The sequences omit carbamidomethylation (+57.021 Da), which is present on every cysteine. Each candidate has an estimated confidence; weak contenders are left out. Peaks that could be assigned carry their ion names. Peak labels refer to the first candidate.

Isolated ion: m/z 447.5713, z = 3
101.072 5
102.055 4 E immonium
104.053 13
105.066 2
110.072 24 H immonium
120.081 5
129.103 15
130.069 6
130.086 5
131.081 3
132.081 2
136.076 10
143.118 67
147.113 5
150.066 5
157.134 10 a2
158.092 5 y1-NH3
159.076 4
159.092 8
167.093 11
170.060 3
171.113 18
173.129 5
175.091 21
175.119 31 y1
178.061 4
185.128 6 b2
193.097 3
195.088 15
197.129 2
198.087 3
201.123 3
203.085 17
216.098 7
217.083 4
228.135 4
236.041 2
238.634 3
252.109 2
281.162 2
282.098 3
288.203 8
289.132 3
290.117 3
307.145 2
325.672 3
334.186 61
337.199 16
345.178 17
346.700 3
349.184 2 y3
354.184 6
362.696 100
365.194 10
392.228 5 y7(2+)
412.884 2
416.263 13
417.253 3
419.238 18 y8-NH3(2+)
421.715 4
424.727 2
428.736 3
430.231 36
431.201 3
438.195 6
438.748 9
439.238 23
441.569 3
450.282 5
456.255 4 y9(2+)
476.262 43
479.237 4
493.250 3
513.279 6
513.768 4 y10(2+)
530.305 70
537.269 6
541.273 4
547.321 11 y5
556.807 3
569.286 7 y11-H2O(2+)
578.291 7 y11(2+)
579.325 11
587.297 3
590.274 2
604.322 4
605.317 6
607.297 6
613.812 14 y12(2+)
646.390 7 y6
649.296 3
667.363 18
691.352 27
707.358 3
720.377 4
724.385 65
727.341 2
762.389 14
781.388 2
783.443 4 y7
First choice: LAEDGAHVVVSSR via the M+1 peak [high]
Modified residues: none | Elemental formula: C56H94N18O20 | Calculated mass: 1338.6892 Da | Order not fixed by the main ion series: G5-A6
Probably co-isolated: MASQPFGR [z=2] - 203.085 -> b2 | 290.117 -> b3 | 476.262 -> y4 | 604.322 -> y5 | 691.352 -> y6 | 762.389 -> y7

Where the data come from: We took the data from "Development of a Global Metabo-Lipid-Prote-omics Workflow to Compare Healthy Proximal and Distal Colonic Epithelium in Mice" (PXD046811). Species: Mus musculus. Experimental condition: genotype: wild type; health: healthy. Enzyme: trypsin. Recorded with HCD fragmentation (instrument: Q Exactive HF-X).